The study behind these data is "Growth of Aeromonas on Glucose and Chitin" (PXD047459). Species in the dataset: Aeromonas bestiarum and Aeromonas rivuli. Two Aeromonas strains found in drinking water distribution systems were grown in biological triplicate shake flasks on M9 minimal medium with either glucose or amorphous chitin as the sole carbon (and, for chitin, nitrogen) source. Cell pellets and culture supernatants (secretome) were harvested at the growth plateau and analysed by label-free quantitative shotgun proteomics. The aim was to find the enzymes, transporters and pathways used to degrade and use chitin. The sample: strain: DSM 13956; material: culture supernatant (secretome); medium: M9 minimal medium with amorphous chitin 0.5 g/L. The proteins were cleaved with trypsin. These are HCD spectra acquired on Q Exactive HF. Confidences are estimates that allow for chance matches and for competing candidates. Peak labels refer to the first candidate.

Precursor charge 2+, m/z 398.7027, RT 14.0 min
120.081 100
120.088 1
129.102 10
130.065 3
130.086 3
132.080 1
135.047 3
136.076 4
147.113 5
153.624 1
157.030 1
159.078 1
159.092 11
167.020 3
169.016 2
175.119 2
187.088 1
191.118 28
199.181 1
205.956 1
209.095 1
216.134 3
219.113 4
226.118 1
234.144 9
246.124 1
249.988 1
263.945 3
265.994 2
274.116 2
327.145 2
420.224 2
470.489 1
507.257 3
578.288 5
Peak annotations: 147.113: y1+ +K, 234.144: y2+ +S, 420.224: y3+ +W, 507.257: y4+ +S, 578.288: y5+ +A, 219.113: b2+ +AF, 129.102: y1-H2O+, 130.086: y1-NH3+, 216.134: y2-H2O+, 191.118: a2+, 159.078: int AS, 246.124: int SW-CO, 274.116: int SW, 120.081: Imm-F, 159.092: Imm-W
Best hit: AFASWSK - very strong
PTMs: none; Formula: C38H53N9O10; Theoretical neutral mass: 795.3915 Da; Matched intensity: 83%; Bond coverage: 5 of 6; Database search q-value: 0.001; Stretches of unproven order: A1-F2